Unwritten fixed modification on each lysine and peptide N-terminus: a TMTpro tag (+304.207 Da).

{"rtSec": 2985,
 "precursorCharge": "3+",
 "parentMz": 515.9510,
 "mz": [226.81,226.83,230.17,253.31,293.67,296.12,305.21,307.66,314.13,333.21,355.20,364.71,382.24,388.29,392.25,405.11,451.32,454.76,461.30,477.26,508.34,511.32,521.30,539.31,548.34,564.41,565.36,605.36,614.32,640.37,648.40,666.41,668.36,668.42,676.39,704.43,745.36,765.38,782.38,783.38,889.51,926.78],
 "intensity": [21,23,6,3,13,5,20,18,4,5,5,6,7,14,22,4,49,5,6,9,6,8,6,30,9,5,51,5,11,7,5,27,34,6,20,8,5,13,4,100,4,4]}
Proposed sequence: SFEDPTNK (prob. 99%)
Modified residues: only the fixed ones | Monoisotopic mass: 1544.8332 Da | Mass error: -1.3 ppm | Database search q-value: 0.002 | Source protein: tRNA(Ile)-lysidine synthase (tilS, Q6MLS8) | Position in protein: 182-189 | Protein's organism: Bdellovibrio bacteriovorus | Observed mass: 1544.831 Da | Order taken from the database: none
Interpreted peaks:
ion	m/z
int(DPT-H2O)	296.12
cleaved tag	305.21
int(DPT)	314.13
y4++	382.24
b1	392.25
y1	451.32
a2	511.32
b2-H2O	521.30
b2	539.31
y2-NH3	548.34
y2	565.36
a3	640.37
y3-H2O	648.40
y3	666.41
b3	668.36
b4-H2O	765.38
b4	783.38

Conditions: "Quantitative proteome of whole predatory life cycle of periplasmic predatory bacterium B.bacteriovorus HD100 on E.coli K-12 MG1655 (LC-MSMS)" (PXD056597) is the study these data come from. Species: Bdellovibrio bacteriovorus HD100. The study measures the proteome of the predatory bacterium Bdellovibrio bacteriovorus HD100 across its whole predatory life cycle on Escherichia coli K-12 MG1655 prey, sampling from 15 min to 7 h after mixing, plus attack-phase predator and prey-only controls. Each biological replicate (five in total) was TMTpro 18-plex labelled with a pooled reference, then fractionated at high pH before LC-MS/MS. Recorded for this sample: strain: HD100 and K-12 MG1655; material: cell pellet; genotype: wild type; medium: Ca/HEPES buffer. The sample was digested using trypsin. The peptides were measured on Orbitrap Fusion Lumos.